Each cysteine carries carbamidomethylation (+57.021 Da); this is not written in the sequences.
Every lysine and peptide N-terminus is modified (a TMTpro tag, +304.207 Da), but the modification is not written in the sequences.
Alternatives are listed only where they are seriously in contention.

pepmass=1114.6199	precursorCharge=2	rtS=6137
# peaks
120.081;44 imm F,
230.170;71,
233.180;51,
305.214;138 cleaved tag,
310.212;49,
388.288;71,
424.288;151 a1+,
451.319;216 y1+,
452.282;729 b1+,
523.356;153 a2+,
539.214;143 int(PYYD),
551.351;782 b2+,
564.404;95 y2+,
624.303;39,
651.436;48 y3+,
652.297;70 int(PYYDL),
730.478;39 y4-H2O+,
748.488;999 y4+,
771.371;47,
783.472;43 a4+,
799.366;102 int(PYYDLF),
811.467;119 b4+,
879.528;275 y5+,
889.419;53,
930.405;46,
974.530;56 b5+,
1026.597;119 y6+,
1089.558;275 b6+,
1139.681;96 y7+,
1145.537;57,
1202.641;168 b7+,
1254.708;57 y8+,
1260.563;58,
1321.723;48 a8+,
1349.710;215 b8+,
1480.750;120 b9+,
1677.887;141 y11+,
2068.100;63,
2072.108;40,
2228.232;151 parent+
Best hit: FVPYYDLFMPSLK
Estimated confidence: confident
Mods: only the fixed ones
Bonds covered: 11 of 12
Order not fixed by the main ion series: P3-Y4

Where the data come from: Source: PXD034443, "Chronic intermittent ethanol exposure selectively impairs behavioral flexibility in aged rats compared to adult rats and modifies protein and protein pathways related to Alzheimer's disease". organism=Rattus norvegicus. The sample: material: hippocampus; time: aged (70 weeks old at start); tmt mix: ethanol gavage and water gavage rats; fraction: 23. Digestion of the proteins employed trypsin. Which instrument? Q Exactive HF.